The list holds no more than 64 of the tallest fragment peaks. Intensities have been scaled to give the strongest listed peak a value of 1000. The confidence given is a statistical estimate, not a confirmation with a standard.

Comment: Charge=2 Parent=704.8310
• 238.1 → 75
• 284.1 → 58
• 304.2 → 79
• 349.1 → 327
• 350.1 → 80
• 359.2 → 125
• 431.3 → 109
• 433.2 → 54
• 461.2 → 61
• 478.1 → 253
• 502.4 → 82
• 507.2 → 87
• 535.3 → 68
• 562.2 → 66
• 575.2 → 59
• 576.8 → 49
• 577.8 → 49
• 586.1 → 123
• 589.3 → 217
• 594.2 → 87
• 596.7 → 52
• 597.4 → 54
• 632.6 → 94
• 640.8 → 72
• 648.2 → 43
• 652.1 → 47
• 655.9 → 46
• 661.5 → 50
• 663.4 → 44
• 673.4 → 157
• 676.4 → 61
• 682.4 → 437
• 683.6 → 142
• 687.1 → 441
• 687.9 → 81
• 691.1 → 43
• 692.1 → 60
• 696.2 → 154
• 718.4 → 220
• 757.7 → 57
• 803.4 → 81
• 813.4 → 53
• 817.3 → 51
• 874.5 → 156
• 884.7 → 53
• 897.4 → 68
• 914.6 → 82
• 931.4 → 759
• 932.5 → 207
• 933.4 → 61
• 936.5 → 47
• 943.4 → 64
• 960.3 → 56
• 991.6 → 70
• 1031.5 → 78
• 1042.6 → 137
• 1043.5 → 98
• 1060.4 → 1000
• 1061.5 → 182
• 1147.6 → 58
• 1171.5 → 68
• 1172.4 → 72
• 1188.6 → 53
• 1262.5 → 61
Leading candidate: (cam)-YQEGGVESAFHK [fair, 70%]; something unlisted [speculative, 30%]
Ions assigned:
1060.4: y10+
931.4: y9+
349.1: b2+
478.1: b3+
718.4: y6+
589.3: y5+
932.5: y9+ isotope
1061.5: y10+ isotope
673.4: b6-H2O+
874.5: y8+
1042.6: y10-H2O+
431.3: y3+
1043.5: y10-H2O+ isotope
507.2: a4+
502.4: y4+
803.4: b7-NH3+
350.1: b2+ isotope
535.3: b4+
1171.5: y11-NH3+
461.2: b3-NH3+
1262.5: b11+
575.2: b5-NH3+
284.1: y2+
960.3: b9-H2O+
1188.6: y11+
663.4: a6+
691.1: b6+

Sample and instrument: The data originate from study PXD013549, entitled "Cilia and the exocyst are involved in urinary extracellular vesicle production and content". Sample organism: Canis lupus familiaris. Sample conditions: strain: MDCK; material: extracellular vesicles from conditioned medium; medium: MEM with 5% exosome-depleted FBS; extract: ultracentrifugation pellet, tryptic digest. Proteins were proteolysed with trypsin. The instrument used was LTQ Orbitrap Elite. Low-resolution MS/MS; allow 0.5 m/z on fragment masses.